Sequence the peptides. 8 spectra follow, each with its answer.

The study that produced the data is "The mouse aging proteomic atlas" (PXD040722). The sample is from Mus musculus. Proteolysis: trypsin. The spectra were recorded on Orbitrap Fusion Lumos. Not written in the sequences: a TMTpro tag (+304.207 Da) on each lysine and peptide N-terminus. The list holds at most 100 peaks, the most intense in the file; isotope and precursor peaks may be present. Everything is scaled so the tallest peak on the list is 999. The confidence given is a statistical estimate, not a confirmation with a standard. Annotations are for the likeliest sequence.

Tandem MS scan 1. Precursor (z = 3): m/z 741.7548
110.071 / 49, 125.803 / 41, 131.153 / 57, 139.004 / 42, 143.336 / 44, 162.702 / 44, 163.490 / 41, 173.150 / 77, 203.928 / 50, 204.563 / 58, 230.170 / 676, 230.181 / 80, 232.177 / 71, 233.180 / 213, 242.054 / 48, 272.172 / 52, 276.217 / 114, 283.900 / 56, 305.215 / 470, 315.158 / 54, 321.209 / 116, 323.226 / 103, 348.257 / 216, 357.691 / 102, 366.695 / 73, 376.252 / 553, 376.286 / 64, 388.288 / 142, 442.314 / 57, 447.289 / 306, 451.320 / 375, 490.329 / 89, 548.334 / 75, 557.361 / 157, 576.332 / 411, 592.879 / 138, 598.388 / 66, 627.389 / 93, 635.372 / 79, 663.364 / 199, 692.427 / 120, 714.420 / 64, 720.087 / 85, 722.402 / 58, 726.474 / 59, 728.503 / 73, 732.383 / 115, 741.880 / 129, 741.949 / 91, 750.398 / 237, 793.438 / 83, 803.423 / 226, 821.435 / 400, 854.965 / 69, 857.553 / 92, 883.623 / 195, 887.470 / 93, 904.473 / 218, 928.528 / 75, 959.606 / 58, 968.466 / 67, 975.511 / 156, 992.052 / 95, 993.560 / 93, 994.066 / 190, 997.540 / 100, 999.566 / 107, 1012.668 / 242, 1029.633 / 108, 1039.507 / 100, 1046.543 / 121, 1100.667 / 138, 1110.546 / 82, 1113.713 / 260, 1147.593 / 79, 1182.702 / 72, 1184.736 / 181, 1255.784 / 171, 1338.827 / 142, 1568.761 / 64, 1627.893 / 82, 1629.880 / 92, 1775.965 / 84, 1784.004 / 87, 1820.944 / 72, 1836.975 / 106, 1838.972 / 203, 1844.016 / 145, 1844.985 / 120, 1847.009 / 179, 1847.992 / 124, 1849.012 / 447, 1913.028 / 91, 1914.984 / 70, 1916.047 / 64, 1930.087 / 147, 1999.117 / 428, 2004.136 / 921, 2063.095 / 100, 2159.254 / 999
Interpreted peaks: 376.252 (b1), 305.215 (cleaved tag), 576.332 (b3), 821.435 (b6), 451.320 (y1), 447.289 (b2), 1113.713 (y4), 1012.668 (y3), 750.398 (b5), 803.423 (b6-H2O), 904.473 (b7-CH4SO), 348.257 (a1), 663.364 (b4), 883.623 (y2), 1255.784 (y6), 557.361 (y4(2+)), 975.511 (b8-CH4SO), 1338.827 (y7-CH4SO), 592.879 (y5(2+)), 1046.543 (b9-CH4SO), 732.383 (b5-H2O), 1039.507 (b8), 1784.004 (y12-CH4SO), 793.438 (a6), 1110.546 (b9), 635.372 (a4), 1147.593 (b10-CH4SO), 548.334 (a3), 968.466 (b7), 722.402 (a5), 442.314 (y2(2+))
Top hit: AAESSAM[+15.9949]AATEKK
Est. probability: 0.99
Other candidates: n/a

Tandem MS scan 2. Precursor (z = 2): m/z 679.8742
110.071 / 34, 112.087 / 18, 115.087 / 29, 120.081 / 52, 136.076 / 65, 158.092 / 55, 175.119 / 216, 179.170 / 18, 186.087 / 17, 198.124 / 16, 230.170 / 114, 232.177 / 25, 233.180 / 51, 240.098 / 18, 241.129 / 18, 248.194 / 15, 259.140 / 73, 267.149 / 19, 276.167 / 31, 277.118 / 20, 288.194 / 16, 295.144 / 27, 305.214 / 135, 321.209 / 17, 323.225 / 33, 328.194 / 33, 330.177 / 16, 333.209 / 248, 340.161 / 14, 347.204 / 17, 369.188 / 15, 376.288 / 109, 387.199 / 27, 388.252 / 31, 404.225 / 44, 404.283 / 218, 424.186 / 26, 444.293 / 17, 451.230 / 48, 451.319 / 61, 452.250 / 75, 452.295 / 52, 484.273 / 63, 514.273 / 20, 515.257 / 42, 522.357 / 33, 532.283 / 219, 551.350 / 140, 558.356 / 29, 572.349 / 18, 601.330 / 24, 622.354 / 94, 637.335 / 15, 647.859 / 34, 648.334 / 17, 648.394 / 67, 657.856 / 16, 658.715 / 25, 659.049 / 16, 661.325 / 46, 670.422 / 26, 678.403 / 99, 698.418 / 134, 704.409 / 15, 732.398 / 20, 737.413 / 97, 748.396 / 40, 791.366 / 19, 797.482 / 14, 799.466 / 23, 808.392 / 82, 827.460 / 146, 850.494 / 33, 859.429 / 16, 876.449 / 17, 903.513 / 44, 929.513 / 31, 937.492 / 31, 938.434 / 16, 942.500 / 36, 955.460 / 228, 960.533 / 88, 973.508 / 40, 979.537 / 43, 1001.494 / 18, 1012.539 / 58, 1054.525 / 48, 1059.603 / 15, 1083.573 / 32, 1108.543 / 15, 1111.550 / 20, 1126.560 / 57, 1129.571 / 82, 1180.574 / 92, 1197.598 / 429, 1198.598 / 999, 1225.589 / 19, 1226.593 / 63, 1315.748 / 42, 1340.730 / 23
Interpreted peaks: 955.460 (y8), 532.283 (y5), 404.283 (b1), 175.119 (y1), 827.460 (b4), 551.350 (b2), 305.214 (cleaved tag), 698.418 (b3), 376.288 (a1), 808.392 (y7), 259.140 (y2-NH3), 1012.539 (b6), 158.092 (y1-NH3), 120.081 (immonium F), 661.325 (y6), 404.225 (y4), 515.257 (y5-NH3), 1083.573 (b7), 276.167 (y2), 387.199 (y4-NH3), 424.186 (internal FFE), 670.422 (a3), 799.466 (a4), 514.273 (y5-H2O), 791.366 (y7-NH3), 112.087 (immonium R-NH3), 347.204 (y3), 330.177 (y3-NH3), 938.434 (y8-NH3)
Top hit: VFFEQGATR
Est. probability: 0.99
Other candidates: n/a

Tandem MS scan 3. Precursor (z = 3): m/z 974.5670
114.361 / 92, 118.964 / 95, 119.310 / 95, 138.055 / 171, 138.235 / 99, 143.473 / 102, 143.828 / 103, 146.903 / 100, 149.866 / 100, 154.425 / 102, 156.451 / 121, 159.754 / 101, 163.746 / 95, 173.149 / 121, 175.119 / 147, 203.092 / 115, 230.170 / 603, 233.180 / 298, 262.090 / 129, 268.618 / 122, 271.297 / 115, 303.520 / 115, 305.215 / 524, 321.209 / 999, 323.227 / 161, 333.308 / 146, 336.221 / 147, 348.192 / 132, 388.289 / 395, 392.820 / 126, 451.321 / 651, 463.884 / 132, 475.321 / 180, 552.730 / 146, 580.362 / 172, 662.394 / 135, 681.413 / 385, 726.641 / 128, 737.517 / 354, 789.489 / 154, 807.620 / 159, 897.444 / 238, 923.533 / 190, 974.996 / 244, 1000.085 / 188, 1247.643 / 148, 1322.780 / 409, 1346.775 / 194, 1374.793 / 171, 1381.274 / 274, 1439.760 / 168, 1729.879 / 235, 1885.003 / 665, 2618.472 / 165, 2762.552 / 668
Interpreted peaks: 451.321 (y1), 305.215 (cleaved tag), 1322.780 (b6), 681.413 (y3), 737.517 (b1), 923.533 (y5), 1000.085 (b9(2+)), 580.362 (y2)
Top hit: KIEEVDKEDEITEK
Est. probability: 0.90
Other candidates: n/a

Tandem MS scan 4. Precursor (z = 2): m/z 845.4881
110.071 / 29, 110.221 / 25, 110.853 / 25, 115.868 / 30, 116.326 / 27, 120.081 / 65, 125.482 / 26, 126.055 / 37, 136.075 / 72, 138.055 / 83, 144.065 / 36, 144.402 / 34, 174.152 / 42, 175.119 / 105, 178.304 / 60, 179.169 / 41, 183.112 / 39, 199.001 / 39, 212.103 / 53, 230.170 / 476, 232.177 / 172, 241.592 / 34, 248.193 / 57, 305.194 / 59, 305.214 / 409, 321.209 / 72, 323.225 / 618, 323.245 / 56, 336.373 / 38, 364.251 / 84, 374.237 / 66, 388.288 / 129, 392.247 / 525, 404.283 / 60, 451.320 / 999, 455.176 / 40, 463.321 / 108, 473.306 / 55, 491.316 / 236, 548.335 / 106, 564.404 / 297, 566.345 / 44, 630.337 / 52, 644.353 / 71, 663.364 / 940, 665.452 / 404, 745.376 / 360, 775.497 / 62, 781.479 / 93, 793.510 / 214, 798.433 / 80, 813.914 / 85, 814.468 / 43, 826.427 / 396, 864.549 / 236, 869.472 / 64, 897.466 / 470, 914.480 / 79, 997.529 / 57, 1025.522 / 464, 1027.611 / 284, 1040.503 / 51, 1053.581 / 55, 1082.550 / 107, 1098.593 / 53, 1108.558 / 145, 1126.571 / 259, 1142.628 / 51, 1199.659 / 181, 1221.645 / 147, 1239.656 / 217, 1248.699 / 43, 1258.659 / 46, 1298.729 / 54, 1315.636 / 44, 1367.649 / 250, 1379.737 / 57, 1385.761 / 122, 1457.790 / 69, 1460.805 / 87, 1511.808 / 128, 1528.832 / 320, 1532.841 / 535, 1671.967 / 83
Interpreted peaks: 451.320 (y1), 663.364 (b4), 392.247 (b1), 897.466 (b6), 1025.522 (b7), 305.214 (cleaved tag), 665.452 (y3), 826.427 (b5), 564.404 (y2), 1027.611 (y6), 1126.571 (b8), 491.316 (b2), 864.549 (y5), 1239.656 (b9), 793.510 (y4), 1199.659 (y8), 1221.645 (b9-H2O), 1108.558 (b8-H2O), 463.321 (a2), 548.335 (b3), 364.251 (a1), 798.433 (a5), 136.075 (immonium Y), 869.472 (a6), 775.497 (y4-H2O), 997.529 (a7), 473.306 (b2-H2O), 1298.729 (y9), 1142.628 (y7)
Top hit: SVGDYAQTLK
Est. probability: 0.99
Other candidates: n/a

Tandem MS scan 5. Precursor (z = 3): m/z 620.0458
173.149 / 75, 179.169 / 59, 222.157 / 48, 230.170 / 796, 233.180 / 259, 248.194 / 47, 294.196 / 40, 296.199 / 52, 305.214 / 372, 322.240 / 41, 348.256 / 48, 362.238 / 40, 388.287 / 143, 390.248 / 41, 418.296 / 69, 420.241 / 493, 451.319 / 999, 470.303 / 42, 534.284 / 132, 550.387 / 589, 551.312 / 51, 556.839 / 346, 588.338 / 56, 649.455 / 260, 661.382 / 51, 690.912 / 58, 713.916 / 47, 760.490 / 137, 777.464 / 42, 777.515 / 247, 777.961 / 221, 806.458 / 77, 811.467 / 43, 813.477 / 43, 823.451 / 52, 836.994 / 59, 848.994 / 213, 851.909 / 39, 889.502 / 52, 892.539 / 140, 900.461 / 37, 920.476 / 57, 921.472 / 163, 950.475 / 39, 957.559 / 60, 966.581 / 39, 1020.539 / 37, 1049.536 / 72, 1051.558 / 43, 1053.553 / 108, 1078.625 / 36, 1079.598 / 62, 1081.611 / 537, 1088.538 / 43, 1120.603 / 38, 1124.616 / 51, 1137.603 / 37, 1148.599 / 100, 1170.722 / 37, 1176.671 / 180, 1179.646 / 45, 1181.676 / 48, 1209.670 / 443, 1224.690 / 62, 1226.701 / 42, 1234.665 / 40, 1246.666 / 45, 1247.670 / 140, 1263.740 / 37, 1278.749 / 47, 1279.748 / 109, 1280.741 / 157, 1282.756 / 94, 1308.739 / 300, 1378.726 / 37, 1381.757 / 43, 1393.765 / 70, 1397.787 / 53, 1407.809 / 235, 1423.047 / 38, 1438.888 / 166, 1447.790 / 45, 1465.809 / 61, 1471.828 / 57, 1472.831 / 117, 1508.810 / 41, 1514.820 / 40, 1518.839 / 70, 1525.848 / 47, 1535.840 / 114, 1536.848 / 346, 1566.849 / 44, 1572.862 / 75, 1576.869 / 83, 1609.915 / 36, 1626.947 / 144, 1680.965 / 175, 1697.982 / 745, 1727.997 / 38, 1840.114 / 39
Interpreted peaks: 451.319 (y1), 550.387 (y2), 1081.611 (b4), 420.241 (b1), 1209.670 (b5), 305.214 (cleaved tag), 1308.739 (b6), 649.455 (y3), 777.515 (y4), 1407.809 (b7), 1438.888 (y7), 1280.741 (a6), 892.539 (y5), 760.490 (y4-NH3), 534.284 (b2), 1181.676 (a5), 966.581 (b3)
Top hit: DNKDQVVK
Est. probability: 0.99
Other candidates: n/a

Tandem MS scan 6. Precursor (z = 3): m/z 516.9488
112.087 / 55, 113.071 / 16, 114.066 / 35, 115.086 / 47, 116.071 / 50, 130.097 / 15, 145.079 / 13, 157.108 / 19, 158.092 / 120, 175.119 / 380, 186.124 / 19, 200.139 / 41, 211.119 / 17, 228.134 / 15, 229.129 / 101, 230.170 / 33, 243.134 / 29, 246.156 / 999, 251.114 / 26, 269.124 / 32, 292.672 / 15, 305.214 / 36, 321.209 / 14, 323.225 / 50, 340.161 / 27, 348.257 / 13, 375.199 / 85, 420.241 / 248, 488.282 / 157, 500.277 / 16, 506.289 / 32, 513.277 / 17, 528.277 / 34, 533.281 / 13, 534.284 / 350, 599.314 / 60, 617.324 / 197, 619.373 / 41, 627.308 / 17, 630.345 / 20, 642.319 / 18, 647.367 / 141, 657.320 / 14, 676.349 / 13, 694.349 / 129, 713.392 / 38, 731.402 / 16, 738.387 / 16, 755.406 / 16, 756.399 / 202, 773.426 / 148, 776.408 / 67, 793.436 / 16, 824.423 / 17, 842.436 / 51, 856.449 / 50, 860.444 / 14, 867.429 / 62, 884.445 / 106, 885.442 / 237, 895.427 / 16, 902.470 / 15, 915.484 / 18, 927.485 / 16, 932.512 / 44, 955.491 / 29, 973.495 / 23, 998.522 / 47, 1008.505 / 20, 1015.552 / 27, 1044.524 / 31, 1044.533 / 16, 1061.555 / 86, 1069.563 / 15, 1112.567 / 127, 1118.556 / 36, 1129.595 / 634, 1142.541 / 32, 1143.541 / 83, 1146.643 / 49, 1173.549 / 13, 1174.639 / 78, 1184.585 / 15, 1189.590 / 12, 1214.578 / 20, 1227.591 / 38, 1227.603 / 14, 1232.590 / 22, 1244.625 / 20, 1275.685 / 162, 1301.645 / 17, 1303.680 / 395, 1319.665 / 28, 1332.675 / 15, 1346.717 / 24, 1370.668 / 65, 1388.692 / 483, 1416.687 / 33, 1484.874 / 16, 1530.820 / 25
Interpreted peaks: 246.156 (y2), 1129.595 (y9), 1303.680 (b8), 175.119 (y1), 534.284 (b2), 420.241 (b1), 885.442 (y7-NH3), 756.399 (y6-NH3), 617.324 (y5), 1275.685 (a8), 488.282 (y4), 773.426 (y6), 647.367 (b3), 1112.567 (y9-NH3), 158.092 (y1-NH3), 229.129 (y2-NH3), 1061.555 (b6), 375.199 (y3), 1174.639 (b7), 776.408 (b4), 599.314 (y5-H2O), 112.087 (immonium R-NH3), 1146.643 (a7), 998.522 (y8-NH3), 932.512 (b5), 200.139 (internal NL-CO), 619.373 (a3), 305.214 (cleaved tag), 528.277 (internal LERE), 506.289 (a2), 1044.524 (b6-NH3), 243.134 (internal LE), 1015.552 (y8), 630.345 (b3-NH3), 157.108 (y1-H2O), 915.484 (b5-NH3), 513.277 (internal NLER), 902.470 (y7), 228.134 (internal NL)
Top hit: DNLERELEAR
Est. probability: 0.99
Other candidates: n/a

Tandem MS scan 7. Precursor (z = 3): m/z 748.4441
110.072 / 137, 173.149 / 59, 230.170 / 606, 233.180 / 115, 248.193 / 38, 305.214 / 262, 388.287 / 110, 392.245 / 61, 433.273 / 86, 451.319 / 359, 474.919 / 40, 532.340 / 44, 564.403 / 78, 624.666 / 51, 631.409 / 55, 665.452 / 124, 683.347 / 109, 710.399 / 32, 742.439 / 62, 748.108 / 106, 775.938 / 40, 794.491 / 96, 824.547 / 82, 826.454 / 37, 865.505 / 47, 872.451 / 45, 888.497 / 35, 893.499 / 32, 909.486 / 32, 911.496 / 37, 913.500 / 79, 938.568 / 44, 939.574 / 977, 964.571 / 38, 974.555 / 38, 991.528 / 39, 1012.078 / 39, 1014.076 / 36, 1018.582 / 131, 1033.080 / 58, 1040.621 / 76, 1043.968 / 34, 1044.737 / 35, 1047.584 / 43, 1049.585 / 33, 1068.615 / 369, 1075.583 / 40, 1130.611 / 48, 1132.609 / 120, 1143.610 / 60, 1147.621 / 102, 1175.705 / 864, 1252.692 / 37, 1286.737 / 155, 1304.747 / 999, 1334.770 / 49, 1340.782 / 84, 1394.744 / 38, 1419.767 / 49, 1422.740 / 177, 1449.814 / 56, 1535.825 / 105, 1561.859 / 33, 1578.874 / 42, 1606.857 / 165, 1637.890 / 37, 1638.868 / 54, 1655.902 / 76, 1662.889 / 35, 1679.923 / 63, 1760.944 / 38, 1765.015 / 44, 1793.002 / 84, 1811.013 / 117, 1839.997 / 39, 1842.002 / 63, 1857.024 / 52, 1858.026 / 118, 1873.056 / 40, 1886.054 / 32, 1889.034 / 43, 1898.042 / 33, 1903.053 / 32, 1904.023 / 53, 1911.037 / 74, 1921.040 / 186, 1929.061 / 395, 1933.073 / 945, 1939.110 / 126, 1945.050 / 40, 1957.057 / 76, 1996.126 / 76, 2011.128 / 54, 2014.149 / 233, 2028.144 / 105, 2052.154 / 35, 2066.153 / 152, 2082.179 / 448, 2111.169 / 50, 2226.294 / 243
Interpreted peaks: 1304.747 (y8), 939.574 (b3), 1175.705 (y7), 1068.615 (b4), 451.319 (y1), 305.214 (cleaved tag), 1286.737 (y8-H2O), 665.452 (y3), 794.491 (y4), 1793.002 (b10), 824.547 (b2), 564.403 (y2), 1040.621 (a4), 1679.923 (b9), 742.439 (p-H2O(3+)), 392.245 (b1), 1419.767 (y9), 1765.015 (a10), 1578.874 (b8), 888.497 (b10-NH3(2+)), 1662.889 (b9-NH3)
Top hit: SKDEPQRETLK
Est. probability: 0.99
Other candidates: n/a

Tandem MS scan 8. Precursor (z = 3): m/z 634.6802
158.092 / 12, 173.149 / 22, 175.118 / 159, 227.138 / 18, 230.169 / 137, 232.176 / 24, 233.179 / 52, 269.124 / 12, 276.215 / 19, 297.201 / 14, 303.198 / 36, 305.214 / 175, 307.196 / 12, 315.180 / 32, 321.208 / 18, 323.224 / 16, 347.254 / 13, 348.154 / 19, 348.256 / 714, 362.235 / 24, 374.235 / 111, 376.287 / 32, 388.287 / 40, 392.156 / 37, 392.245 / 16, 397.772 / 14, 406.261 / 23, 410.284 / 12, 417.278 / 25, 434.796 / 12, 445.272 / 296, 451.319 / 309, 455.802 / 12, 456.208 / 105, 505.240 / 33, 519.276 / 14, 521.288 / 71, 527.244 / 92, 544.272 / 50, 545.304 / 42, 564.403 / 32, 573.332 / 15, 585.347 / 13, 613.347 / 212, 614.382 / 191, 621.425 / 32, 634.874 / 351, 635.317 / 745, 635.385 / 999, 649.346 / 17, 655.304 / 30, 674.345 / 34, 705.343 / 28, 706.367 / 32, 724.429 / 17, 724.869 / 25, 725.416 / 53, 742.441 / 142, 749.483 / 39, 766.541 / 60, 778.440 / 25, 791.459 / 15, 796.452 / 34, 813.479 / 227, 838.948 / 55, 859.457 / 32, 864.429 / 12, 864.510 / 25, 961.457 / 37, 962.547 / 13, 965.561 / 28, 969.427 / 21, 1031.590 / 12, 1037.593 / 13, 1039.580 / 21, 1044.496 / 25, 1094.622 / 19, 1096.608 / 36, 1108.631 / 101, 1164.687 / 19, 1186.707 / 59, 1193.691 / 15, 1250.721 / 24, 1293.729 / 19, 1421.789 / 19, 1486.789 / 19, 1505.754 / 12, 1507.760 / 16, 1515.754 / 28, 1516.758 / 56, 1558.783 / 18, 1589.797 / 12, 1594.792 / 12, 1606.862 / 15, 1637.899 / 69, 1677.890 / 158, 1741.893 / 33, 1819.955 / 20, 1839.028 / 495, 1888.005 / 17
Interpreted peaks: 613.347 (p-CH4SO(3+)), 305.214 (cleaved tag), 175.118 (y1), 766.541 (a2), 545.304 (y4), 961.457 (y8), 674.345 (y5), 1044.496 (y9-CH4SO), 362.235 (b1), 1164.687 (b6-CH4SO), 1293.729 (b7-CH4SO), 1421.789 (b8-CH4SO), 397.772 (b2(2+)), 158.092 (y1-NH3)
Top hit: GKM[+15.9949]SAEEQLER
Est. probability: 0.90
Other candidates: n/a